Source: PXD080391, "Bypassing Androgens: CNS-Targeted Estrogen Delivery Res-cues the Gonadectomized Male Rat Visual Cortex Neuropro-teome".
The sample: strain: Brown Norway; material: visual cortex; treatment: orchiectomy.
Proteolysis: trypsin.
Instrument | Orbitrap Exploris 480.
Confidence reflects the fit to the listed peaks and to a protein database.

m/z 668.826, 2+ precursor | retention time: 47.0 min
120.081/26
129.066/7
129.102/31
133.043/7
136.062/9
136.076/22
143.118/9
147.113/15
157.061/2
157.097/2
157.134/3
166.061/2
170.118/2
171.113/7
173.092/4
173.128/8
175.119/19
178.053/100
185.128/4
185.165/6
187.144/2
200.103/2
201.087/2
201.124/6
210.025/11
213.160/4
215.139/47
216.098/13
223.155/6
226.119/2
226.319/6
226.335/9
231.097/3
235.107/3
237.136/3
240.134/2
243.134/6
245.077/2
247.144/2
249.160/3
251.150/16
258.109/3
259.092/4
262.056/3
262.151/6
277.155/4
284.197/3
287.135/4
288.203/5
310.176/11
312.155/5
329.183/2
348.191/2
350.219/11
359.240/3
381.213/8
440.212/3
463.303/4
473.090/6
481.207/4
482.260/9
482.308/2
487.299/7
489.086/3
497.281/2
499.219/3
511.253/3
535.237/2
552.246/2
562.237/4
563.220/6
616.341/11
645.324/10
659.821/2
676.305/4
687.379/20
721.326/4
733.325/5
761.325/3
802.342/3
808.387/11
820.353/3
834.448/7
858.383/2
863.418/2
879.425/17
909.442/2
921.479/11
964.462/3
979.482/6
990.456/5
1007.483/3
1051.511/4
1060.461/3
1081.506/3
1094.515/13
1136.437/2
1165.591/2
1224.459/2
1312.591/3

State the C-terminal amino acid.
Lysine, K.

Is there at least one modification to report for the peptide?
No, none.

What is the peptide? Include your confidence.
EISQAYYTAYK (prob. 99%)

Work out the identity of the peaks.
y1 = 147.113; y2 = 310.176; y3 = 381.213; y4 = 482.260; y5 = 645.324; y6 = 808.387; y7 = 879.425; y7 2+ = 440.212; y8 = 1007.483; y9 = 1094.515; b2 = 243.134; y1-H2O = 129.102; y8-NH3 = 990.456; b3-H2O = 312.155; b5-H2O = 511.253; a2 = 215.139; precursor-H2O 2+ = 659.821; internal SQA = 287.135; internal ISQ = 329.183; internal AYYT = 499.219; imm Y = 136.076

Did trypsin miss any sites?
No missed cleavages.

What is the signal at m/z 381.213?
m/z 381.213, ion y3, the last 3 residues (AYK), charge 1+.

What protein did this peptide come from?
Annexin A3 (Anxa3, P14669), residues 128 to 138.